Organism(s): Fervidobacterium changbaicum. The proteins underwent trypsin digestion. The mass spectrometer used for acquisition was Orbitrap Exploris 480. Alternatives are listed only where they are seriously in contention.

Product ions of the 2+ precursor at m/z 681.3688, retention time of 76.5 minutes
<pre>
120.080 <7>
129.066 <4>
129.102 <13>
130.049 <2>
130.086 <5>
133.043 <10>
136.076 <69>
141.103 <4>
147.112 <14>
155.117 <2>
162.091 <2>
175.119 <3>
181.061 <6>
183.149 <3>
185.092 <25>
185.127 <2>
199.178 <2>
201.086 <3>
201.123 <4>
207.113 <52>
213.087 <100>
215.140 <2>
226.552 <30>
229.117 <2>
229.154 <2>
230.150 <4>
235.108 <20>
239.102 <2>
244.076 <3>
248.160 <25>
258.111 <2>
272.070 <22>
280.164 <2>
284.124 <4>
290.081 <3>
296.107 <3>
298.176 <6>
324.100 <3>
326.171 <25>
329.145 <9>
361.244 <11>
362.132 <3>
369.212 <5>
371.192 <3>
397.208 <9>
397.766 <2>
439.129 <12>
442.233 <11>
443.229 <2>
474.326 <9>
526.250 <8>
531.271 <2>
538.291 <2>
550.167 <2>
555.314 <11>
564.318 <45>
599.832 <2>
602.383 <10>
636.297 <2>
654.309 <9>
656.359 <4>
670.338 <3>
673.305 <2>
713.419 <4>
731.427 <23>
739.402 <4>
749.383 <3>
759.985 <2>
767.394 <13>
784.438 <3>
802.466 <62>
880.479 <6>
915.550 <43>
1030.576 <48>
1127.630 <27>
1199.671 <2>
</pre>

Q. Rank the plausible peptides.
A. YAPDIAEQLLTK, 0.99

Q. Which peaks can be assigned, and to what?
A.
| m/z | ion |
|---|---|
| 213.087 | internal PD |
| 136.076 | Y immonium |
| 802.466 | y7 |
| 207.113 | a2 |
| 1030.576 | y9 |
| 564.318 | y10++ |
| 915.550 | y8 |
| 1127.630 | y10 |
| 185.092 | internal PD-CO |
| 326.171 | internal PDI |
| 248.160 | y2 |
| 731.427 | y6 |
| 235.108 | b2 |
| 147.112 | y1 |
| 129.102 | y1-H2O |
| 361.244 | y3 |
| 555.314 | y10-H2O++ |
| 602.383 | y5 |
| 397.208 | internal APDI |
| 474.326 | y4 |
| 654.309 | internal PDIAEQ |
| 329.145 | internal AEQ |
| 526.250 | internal PDIAE |
| 130.086 | y1-NH3 |
| 230.150 | y2-H2O |
| 284.124 | internal APD |
| 201.123 | internal DI-CO |
| 713.419 | y6-H2O |
| 201.086 | internal AE |
| 371.192 | internal EQL |
| 215.140 | internal LT |
| 185.127 | internal IA |
| 599.832 | y11++ |
| 229.117 | internal DI |

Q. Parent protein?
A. Peptide ABC transporter substrate-binding protein (CBS1_08895, A0ABX5QU77), residues 410 to 421.

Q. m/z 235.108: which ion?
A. That's b2 at m/z 235.108, in other words the first 2 residues (YA), charge 1+.

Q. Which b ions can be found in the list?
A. b2.

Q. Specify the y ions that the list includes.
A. y1, y2, y3, y4, y5, y6, y7, y8, y9, y10 and y11.